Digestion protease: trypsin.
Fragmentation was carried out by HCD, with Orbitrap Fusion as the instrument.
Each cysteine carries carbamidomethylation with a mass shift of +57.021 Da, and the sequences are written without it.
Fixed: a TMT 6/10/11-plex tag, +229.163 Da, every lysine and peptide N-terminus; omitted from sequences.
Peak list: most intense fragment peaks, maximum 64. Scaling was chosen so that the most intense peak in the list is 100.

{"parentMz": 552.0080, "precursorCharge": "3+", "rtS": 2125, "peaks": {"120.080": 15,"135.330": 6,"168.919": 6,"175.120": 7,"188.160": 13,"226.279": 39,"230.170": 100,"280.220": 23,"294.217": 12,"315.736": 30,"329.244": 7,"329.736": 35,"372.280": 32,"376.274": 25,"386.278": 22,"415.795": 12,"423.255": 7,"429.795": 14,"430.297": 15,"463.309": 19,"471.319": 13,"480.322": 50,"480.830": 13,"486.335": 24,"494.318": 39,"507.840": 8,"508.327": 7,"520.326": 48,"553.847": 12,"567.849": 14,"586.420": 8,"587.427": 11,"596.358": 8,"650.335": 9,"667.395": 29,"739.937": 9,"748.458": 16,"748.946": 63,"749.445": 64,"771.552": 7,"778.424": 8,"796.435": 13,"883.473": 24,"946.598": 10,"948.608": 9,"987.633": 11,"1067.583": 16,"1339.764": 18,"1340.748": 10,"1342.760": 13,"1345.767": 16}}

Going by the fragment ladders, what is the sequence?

Precursor (3+) at m/z 552.0080: neutral mass 1653.002 Da.

y series, read from the C-terminus, starting from water plus a proton (19.018):
y1 376.274: +357.256 = K(+229.16)
y2 463.309: +87.035 = S
y3 520.326: +57.017 = G
y4 667.395: +147.069 = F
y5 796.435: +129.040 = E
y6 883.473: +87.038 = S
y8 1067.583: +184.110 = a gap that fits A + L/I (order open)
Taking the last y ion from MH+ leaves 586.43 = K(+229.16) with the terminal +229.16

b series, read from the N-terminus, starting from a proton (1.007):
b1 587.427: +586.420 = K(+229.16) with the terminal +229.16
b3 771.552: +184.125 = a gap that fits A + L/I (order open)
b5 987.633: +216.081 = a gap that fits D + T, or E + S (order open)

Putting the steps together: K[184.125]SEFGSK. This is not a full sequence.

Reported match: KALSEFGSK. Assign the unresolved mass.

AL weighs 184.121, for the gap of 184.125.
Whole peptide: calculated 1653.007 Da, measured 1653.002.

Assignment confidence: 99%
Ion assignments: [(120.080, "Imm-F"), (230.170, "tag ion"), (294.217, "b1++"), (329.736, "b2++"), (376.274, "y1+"), (386.278, "b3++"), (429.795, "b4++"), (463.309, "y2+"), (494.318, "b5++"), (520.326, "y3+"), (567.849, "b6++"), (587.427, "b1+"), (596.358, "b7++"), (667.395, "y4+"), (771.552, "b3+"), (778.424, "y5-H2O+"), (796.435, "y5+"), (883.473, "y6+"), (987.633, "b5+"), (1067.583, "y8+")]